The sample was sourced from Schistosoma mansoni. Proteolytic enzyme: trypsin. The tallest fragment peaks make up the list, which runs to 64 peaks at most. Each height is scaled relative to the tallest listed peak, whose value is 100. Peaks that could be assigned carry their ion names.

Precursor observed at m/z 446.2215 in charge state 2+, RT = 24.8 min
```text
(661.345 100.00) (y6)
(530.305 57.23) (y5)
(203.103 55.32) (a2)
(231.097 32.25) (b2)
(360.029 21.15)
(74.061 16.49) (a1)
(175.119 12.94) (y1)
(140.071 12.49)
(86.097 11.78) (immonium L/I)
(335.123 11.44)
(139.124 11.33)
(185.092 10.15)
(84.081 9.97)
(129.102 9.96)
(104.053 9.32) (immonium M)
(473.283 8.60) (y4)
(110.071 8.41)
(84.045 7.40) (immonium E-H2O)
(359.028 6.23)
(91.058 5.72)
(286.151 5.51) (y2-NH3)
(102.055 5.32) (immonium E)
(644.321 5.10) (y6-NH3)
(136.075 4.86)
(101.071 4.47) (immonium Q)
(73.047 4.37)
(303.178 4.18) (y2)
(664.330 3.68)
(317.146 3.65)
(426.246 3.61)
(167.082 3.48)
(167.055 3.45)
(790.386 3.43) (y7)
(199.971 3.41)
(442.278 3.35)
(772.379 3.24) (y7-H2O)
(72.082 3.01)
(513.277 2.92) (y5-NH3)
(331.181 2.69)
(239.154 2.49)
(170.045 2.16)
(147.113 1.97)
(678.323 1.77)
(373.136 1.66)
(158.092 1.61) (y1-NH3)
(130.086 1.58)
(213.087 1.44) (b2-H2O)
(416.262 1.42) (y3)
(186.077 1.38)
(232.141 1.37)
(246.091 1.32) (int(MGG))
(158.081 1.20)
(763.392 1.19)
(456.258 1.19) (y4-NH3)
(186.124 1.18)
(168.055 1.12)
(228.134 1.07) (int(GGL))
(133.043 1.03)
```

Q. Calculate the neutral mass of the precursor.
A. It is 890.428 Da, since (m/z − 1.00728) × 2 gives that value.

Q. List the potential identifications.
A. TEMGGLQR
ID confidence: almost certain, 99%

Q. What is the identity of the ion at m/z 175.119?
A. Ion y1 is the peak at m/z 175.119: the last residue (R), charge 1+.